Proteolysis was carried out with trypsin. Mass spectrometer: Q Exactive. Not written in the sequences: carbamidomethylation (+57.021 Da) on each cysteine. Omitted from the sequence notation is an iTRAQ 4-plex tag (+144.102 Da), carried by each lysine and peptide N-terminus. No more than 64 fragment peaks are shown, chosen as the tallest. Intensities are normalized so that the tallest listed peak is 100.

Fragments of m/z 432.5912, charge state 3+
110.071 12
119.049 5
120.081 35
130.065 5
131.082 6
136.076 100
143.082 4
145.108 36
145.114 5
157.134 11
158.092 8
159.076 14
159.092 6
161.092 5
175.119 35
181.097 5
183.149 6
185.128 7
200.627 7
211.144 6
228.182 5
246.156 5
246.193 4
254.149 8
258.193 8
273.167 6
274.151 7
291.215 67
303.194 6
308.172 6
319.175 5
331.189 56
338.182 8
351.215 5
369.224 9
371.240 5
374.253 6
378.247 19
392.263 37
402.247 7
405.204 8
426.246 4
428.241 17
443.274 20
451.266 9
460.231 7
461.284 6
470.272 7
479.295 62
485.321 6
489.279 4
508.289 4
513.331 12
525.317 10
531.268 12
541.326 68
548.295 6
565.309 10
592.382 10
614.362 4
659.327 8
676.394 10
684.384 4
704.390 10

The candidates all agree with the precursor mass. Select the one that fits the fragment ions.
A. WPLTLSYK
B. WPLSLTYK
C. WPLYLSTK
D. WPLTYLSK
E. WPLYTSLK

The answer is C, WPLYLSTK. b and y ions that find a matching peak: 4 for A, 4 for B, 8 for C, 5 for D and 6 for E.

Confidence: 99%
Assignments:
136.076 Imm-Y
541.326 b3
291.215 y1
479.295 y3
331.189 b1
392.263 y2
145.108 tag ion
428.241 b2
513.331 a3
676.394 a4
592.382 y4
704.390 b4
369.224 y5-H2O++
303.194 a1
211.144 internal-PL
374.253 y2-H2O
183.149 internal-PL-CO
159.092 Imm-W
461.284 y3-H2O